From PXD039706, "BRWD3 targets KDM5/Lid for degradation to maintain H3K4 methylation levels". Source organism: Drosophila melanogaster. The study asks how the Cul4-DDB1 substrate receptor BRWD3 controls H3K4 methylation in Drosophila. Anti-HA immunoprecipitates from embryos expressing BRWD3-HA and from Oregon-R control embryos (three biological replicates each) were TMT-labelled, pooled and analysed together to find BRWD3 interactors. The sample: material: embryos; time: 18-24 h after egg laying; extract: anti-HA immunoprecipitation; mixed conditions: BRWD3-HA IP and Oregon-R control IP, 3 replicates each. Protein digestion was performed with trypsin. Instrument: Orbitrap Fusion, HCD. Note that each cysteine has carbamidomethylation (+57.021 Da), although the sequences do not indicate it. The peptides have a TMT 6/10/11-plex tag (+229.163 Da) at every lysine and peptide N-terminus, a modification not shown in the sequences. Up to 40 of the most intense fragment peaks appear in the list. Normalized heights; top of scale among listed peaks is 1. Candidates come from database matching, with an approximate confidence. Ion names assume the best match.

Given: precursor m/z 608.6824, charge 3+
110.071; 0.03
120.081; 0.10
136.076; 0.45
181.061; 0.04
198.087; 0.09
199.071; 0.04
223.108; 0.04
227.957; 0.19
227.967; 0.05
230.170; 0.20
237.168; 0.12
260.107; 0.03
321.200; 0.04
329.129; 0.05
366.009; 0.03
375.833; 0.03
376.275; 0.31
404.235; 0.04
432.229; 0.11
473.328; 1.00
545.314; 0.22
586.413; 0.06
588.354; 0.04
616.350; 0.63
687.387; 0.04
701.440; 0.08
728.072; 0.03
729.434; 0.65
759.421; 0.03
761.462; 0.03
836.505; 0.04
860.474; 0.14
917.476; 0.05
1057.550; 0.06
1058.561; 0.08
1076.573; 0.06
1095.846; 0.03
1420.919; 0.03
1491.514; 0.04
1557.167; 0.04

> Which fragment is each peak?
376.275 (y1) | 473.328 (y2) | 237.168 (y2^2+) | 586.413 (y3) | 836.505 (y5) | 432.229 (b2) | 545.314 (b3) | 616.350 (b4) | 729.434 (b5) | 860.474 (b6) | 1057.550 (b8-18) | 404.235 (a2) | 588.354 (a4) | 701.440 (a5) | 260.107 (int(MQ)) | 136.076 (immonium Y) | 230.170 (intact tag) | 1058.561 (b8-18 13C)

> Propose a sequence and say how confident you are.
{"DSLALMQSYLPK": "high, 99%"}